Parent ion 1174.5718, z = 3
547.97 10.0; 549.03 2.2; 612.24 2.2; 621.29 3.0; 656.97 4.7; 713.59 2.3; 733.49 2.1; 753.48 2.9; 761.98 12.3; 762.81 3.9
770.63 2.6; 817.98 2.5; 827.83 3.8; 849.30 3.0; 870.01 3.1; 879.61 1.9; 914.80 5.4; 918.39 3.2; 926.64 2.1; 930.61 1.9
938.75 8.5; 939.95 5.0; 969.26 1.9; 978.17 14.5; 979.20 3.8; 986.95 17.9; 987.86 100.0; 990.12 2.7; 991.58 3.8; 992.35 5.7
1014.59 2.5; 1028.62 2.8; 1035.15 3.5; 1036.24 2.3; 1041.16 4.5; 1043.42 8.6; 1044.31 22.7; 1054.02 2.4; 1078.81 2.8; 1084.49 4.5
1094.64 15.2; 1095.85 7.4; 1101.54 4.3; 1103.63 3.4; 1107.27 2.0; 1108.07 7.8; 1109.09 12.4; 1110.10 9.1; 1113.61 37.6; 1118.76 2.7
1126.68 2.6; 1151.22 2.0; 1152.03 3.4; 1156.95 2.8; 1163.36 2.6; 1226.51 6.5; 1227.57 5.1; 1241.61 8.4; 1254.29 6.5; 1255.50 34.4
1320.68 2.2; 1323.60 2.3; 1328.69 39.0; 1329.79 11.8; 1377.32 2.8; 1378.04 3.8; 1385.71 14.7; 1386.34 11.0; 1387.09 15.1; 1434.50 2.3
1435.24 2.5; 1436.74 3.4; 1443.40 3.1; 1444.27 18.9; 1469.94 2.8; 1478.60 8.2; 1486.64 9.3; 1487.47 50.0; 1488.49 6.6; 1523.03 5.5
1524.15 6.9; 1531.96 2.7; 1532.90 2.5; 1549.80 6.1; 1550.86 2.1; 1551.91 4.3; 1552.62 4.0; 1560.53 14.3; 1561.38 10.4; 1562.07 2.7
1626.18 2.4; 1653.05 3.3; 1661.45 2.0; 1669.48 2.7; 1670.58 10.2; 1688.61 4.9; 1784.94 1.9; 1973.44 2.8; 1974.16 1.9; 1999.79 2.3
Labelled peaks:
547.97: y11++
761.98: y15++
849.30: b8-H2O
870.01: y17++
926.64: y9
938.75: y18++
978.17: y19-H2O++
986.95: y19++
1014.59: b9
1043.42: y20++ or a10
1094.64: y11
1109.09: y21++
1113.61: y31+++
1241.61: y12
1385.71: y26++
1436.74: b13
1443.40: y27++
1486.64: y28++
1523.03: y15
1549.80: b14
1550.86: b14 iso1
1560.53: y29++
1669.48: y31++
1999.79: b18
Match: ALSMFSDDFGSFMLPHSEPLAFPARPGGQGNIK
Probability: 0.99
Calculated mass: 3520.6908 Da
Backbone bonds with an ion: 15 of 32
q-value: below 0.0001
Organism: Mus musculus
Observed mass: 3520.694 Da

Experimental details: Sample origin: Mus musculus. Sample details: strain: C57BL/6J; material: soleus muscle; treatment: hypergravity. Proteins were proteolysed with trypsin. Acquisition instrument: LTQ Orbitrap Elite. Expect fragment mass errors of up to 0.5 m/z.